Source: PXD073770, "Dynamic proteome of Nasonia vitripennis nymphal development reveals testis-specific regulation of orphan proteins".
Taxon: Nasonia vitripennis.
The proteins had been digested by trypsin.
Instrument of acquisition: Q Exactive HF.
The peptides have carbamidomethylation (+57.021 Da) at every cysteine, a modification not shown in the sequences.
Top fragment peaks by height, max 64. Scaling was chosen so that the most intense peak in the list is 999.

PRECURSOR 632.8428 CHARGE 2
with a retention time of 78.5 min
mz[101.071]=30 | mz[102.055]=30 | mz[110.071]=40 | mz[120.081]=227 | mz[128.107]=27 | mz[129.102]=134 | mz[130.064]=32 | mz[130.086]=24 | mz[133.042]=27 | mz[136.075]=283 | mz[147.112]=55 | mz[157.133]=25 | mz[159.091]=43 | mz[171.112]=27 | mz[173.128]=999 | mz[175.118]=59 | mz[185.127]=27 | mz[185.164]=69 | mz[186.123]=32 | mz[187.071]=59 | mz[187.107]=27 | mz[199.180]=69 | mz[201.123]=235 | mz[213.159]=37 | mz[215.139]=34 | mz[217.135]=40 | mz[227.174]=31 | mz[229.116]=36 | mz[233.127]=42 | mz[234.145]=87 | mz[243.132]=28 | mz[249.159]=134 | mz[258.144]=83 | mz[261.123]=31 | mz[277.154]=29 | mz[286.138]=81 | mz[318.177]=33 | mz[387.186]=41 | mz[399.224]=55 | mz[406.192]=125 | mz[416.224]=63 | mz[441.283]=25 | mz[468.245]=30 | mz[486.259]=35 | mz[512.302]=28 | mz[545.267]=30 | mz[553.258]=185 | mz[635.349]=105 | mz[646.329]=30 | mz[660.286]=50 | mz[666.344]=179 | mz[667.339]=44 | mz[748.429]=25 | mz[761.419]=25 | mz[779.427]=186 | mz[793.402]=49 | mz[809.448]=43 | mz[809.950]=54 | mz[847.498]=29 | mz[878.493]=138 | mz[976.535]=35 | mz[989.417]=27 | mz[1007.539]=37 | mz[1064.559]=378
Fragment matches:
* 102.055 = imm E
* 120.081 = imm F
* 129.102 = y(1)-H2O
* 130.086 = y(1)-NH3
* 147.112 = y(1)
* 171.112 = internal-IG
* 173.128 = a(2)
* 185.164 = internal-VL-CO
* 187.071 = internal-GE
* 199.180 = internal-LL-CO
* 201.123 = b(2)
* 213.159 = internal-VL
* 227.174 = internal-LL
* 229.116 = internal-EV
* 234.145 = y(2)
* 258.144 = b(3)
* 286.138 = internal-GEV
* 387.186 = b(4)
* 399.224 = internal-IGEV
* 406.192 = y(4)
* 468.245 = b(5)-H2O
* 486.259 = b(5)
* 553.258 = y(5)
* 666.344 = y(6)
* 761.419 = y(7)-H2O
* 779.427 = y(7)
* 878.493 = y(8)
* 1007.539 = y(9)
* 1064.559 = y(10)
Proposed sequence: SIGEVLLFGDSK (prob. 0.99)
Modified residues: none
Formula: C57H93N13O19
Precursor mass error: -0.0 ppm
Bonds covered: 9 of 11
Species: Nasonia vitripennis
Residues whose order the peaks leave open: S1-I2, G9-D10